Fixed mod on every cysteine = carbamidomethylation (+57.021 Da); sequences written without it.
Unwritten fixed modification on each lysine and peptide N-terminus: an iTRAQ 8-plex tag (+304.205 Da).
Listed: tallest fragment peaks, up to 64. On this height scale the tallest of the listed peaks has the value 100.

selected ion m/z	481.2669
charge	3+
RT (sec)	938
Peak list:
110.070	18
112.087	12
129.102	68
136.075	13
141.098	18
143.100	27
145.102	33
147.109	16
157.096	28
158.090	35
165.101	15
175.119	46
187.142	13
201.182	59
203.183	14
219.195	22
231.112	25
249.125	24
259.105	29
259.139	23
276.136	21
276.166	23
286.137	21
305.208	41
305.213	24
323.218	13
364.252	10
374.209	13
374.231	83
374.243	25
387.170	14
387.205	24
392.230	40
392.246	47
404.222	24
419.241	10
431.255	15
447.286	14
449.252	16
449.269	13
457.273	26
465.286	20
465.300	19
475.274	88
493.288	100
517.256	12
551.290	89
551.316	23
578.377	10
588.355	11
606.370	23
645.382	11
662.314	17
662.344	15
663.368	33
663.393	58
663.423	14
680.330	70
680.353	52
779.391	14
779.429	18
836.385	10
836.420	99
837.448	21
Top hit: STIGVEFQTR
Certainty: 0.99
Modified residues: only the fixed ones
Calculated mass: 1440.7879 Da
Precursor error: -6.3 ppm
Order not fixed by the main ion series: none
Marked peaks: {"y1": 175.12, "y2": 276.17, "y3": 404.22, "y4": 551.29, "y5": 680.33, "y6": 779.39, "y7": 836.42, "b1": 392.25, "b2": 493.29, "b3": 606.37, "b4": 663.39, "y1-NH3": 158.09, "y2-NH3": 259.14, "y5-H2O": 662.31, "b2-H2O": 475.27, "b3-H2O": 588.36, "b4-H2O": 645.38, "a1": 364.25, "a2": 465.30, "a3": 578.38, "GV-CO internal": 129.10, "GV internal": 157.10, "GVE internal": 286.14, "R-NH3 immonium": 112.09, "tag ion": 305.21}

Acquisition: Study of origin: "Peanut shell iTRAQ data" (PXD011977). organism=Arachis hypogaea. Sample conditions: run type: fraction series; material: shell; extract: high-pH reversed-phase peptide fraction; itraq channels: mixed treatment conditions. The protease here was trypsin. Data were collected on TripleTOF 5600.